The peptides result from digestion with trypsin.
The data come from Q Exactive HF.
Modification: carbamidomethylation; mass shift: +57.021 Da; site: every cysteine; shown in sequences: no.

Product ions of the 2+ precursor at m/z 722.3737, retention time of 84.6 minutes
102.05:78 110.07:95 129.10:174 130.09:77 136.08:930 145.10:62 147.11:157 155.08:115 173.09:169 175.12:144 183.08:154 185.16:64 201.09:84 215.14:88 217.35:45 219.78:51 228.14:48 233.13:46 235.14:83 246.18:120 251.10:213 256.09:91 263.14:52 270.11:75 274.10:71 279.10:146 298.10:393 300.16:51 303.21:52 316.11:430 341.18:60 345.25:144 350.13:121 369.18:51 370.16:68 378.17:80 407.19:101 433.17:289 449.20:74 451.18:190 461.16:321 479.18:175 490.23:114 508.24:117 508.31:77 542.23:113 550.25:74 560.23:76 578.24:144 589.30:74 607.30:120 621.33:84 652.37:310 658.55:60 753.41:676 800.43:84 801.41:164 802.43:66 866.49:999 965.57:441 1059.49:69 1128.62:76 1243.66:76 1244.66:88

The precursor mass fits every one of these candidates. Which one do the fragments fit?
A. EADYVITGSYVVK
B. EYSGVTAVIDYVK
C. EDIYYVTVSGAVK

Option A: EADYVITGSYVVK. The matched b and y ions number 14 for A, 2 for B and 2 for C.

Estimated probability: 99%
Annotation:
* 147.11 = y1
* 246.18 = y2
* 345.25 = y3
* 508.31 = y4
* 652.37 = y6
* 753.41 = y7
* 866.49 = y8
* 965.57 = y9
* 1128.62 = y10
* 1243.66 = y11
* 201.09 = b2
* 316.11 = b3
* 479.18 = b4
* 578.24 = b5
* 129.10 = y1-18
* 130.09 = y1-17
* 183.08 = b2-18
* 298.10 = b3-18
* 461.16 = b4-18
* 560.23 = b5-18
* 102.05 = a1
* 173.09 = a2
* 451.18 = a4
* 550.25 = a5
* 215.14 = internal IT
* 235.14 = internal YV-28
* 251.10 = internal SY
* 263.14 = internal YV
* 279.10 = internal DY
* 350.13 = internal ADY
* 378.17 = internal DYV
* 407.19 = internal GSYV
* 449.20 = internal ADYV
* 136.08 = immonium Y
* 1244.66 = y11 13C